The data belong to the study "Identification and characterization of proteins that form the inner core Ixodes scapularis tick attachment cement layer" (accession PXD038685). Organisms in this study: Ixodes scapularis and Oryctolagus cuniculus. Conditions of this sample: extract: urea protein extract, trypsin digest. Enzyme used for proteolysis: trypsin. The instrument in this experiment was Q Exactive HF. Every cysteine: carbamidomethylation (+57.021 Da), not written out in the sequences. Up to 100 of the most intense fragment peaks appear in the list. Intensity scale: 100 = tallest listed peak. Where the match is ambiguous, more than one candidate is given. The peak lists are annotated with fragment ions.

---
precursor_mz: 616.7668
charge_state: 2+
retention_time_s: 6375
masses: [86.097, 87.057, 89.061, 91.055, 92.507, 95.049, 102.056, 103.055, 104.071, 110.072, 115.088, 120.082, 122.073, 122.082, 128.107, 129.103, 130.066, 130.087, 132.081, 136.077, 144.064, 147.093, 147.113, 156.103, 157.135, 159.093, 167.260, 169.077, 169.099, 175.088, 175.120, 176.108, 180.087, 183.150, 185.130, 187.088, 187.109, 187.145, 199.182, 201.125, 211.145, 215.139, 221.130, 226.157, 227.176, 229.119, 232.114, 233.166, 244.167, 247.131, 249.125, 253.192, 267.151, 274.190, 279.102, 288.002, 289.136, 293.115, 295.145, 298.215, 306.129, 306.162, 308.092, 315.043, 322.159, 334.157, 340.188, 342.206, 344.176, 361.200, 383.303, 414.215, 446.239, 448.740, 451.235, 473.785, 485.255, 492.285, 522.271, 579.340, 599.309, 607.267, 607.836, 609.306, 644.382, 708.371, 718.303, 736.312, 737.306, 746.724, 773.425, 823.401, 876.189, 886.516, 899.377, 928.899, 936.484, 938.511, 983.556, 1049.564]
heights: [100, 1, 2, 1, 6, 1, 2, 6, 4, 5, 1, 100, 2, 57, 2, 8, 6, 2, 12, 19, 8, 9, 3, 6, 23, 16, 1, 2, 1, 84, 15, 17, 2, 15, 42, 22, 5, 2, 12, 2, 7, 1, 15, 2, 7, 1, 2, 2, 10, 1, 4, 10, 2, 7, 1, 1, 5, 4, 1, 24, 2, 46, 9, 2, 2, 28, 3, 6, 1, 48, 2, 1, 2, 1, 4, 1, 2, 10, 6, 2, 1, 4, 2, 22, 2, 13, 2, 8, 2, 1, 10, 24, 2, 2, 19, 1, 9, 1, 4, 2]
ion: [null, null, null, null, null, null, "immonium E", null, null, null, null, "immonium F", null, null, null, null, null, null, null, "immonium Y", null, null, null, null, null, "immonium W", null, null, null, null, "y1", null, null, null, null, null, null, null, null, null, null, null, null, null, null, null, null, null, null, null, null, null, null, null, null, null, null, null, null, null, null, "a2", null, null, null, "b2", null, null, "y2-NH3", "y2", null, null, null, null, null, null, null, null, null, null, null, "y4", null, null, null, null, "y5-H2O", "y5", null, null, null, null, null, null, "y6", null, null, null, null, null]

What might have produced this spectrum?
FWYEMDWR, probability 0.99

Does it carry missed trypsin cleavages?
No.

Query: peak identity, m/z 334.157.
m/z 334.157 is labelled b2, which refers to the first 2 residues (FW), charge 1+.

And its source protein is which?
Hemelipoglycoprotein, putative (IscW_ISCW012423, B7QGE2, Ixodes scapularis), residues 817 to 824.

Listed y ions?
y1, y2, y4, y5 and y6.